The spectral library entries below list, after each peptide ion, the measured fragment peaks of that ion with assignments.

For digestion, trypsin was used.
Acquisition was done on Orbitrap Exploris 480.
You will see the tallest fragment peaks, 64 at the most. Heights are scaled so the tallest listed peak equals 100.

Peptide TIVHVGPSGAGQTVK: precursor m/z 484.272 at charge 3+
[120.080,43]
[129.066,7]
[129.102,59] <y1-H2O>
[130.086,16] <y1-NH3>
[136.075,50]
[143.081,6]
[143.118,14]
[147.113,35] <y1>
[157.133,8]
[158.093,7]
[159.076,8]
[166.060,13]
[169.134,7]
[171.113,9]
[173.091,7]
[173.128,15]
[175.119,54]
[185.090,7]
[185.128,6]
[185.164,8]
[187.109,7]
[187.144,79] <a2>
[197.128,10] <b2-H2O>
[201.124,12]
[207.112,9]
[209.140,9]
[215.139,12] <b2>
[220.108,9]
[223.156,23]
[226.544,100]
[226.575,8]
[237.135,41]
[239.115,8]
[243.136,7]
[251.148,12]
[258.145,7] <y5-NH3^2+>
[272.171,15]
[322.148,6]
[336.202,8] <int VHV>
[350.219,8] <int IVH>
[422.729,7] <y9^2+>
[451.262,6] <b4>
[467.032,10]
[532.306,7] <y5>
[556.354,6]
[603.308,8] <b13^2+>
[607.355,11] <b6>
[619.328,8]
[625.309,12]
[676.359,25]
[677.353,8]
[690.358,6]
[716.387,27]
[724.388,6]
[726.357,6]
[747.398,10] <y8>
[822.371,7]
[829.475,15]
[844.453,7] <y9>
[854.408,7]
[868.438,7]
[901.478,17] <y10>
[1000.541,19] <y11>
[1230.949,6]
Probability correct: 0.99

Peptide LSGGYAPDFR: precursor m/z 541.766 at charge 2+
[120.080,71] <imm F>
[127.087,8]
[129.066,9]
[129.102,69]
[130.085,23]
[136.075,100] <imm Y>
[143.081,10]
[143.117,21]
[147.112,28]
[155.081,9]
[155.117,8]
[157.132,21]
[158.092,10] <y1-NH3>
[159.076,8]
[159.092,17]
[159.111,9]
[171.113,16]
[173.091,8]
[173.128,63] <a2>
[175.118,67] <y1>
[182.129,9]
[183.113,11] <b2-H2O>
[185.092,9]
[185.128,20]
[185.165,21]
[186.124,9]
[187.107,9]
[187.144,11]
[197.129,9]
[199.108,8]
[199.179,14]
[200.140,13]
[201.123,39] <b2>
[202.082,8] <int SGG>
[207.112,9]
[211.144,8]
[213.159,12]
[215.138,9]
[219.150,7]
[226.118,9]
[226.530,17]
[226.562,37]
[228.134,9]
[240.133,9] <b3-H2O>
[244.092,8]
[244.164,8]
[246.156,11]
[249.158,8]
[278.112,9] <int GGY>
[288.203,9]
[304.170,9]
[322.188,49] <y2>
[503.296,8]
[534.263,21] <y4>
[602.360,9]
[605.306,20] <y5>
[765.426,11]
[825.392,11] <y7>
[857.386,8]
[880.461,10]
[882.402,44] <y8>
[967.481,11]
[968.500,7]
[969.443,39] <y9>
Probability correct: 0.99

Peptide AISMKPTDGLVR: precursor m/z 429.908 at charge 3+
[120.080,20]
[129.102,59]
[130.086,9]
[136.075,8]
[143.081,7]
[143.118,7]
[145.097,4]
[147.112,7]
[149.044,15]
[157.097,2]
[157.133,38] <a2>
[158.092,3] <y1-NH3>
[159.076,4]
[159.092,3]
[167.055,16]
[171.112,6]
[173.092,3]
[173.128,12]
[175.120,13] <y1>
[177.102,14]
[183.112,4]
[185.128,8] <b2>
[185.164,5]
[187.108,3]
[187.144,4]
[191.085,4]
[199.180,6]
[201.123,14]
[205.097,3]
[208.952,5]
[215.139,3]
[218.151,5]
[225.043,5]
[226.536,8]
[226.568,4]
[229.119,3]
[242.150,3]
[274.187,2] <y2>
[341.017,20]
[343.005,3]
[359.028,100]
[361.026,9]
[379.213,3] <y7^2+>
[389.249,4]
[428.287,7]
[443.263,4] <y8^2+>
[444.293,7] <y4>
[487.299,3]
[517.314,6]
[557.317,4]
[558.333,3]
[558.794,4]
[559.313,4] <y5>
[630.391,6]
[632.373,7]
[645.359,3]
[656.395,5]
[660.373,3] <y6>
[673.404,4]
[689.379,3]
[744.444,8]
[746.412,5]
[757.418,37] <y7>
[885.515,4] <y8>
Probability correct: 0.99